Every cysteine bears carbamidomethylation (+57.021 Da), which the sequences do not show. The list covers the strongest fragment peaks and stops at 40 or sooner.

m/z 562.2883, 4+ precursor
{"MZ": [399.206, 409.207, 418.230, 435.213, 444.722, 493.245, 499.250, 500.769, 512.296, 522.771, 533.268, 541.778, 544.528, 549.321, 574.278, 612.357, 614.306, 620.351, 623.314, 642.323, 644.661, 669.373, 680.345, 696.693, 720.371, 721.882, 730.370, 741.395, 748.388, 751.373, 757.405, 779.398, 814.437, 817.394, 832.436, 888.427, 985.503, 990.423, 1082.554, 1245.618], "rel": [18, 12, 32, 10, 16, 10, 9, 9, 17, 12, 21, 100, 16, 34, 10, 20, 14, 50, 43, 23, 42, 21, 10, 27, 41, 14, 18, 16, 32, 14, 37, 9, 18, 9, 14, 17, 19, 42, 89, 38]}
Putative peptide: ASGVAHEVHIYPGNGHAFLNR
Certainty: 0.99
Could also be: none close
PTMs: none | Monoisotopic mass: 2245.1141 Da | Precursor error: +4.5 ppm | Share of listed intensity explained: 66% | Bond coverage: 12 of 20 | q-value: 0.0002 | Precursor neutral mass: 2245.124 Da | Order not fixed by the main ion series: G3-V4, A5-V8, G13-N14, F18-R21
Fragment matches: 541.778 [y10^2+], 1082.554 [y10], 620.351 [y5], 623.314 [y11^2+], 644.661 [y17^3+], 1245.618 [y11], 757.405 [y6], 549.321 [y4], 748.388 [y13^2+], 696.693 [y19^3+], 533.268 [y10-NH3^2+], 985.503 [y9], 399.206 [y7-NH3^2+], 814.437 [y7], 888.427 [b9], 444.722 [b9^2+], 544.528 [y20^4+], 751.373 [b8], 522.771 [y19^4+], 493.245 [y9^2+], 499.250 [y13^3+]

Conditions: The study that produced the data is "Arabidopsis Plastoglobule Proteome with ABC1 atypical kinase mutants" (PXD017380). The sample derives from Arabidopsis thaliana. The sample: strain: Col-0; time: 2.5 weeks growth; medium: soil, 16 hour photoperiod. Proteolysis was carried out with trypsin. Instrument: Q Exactive.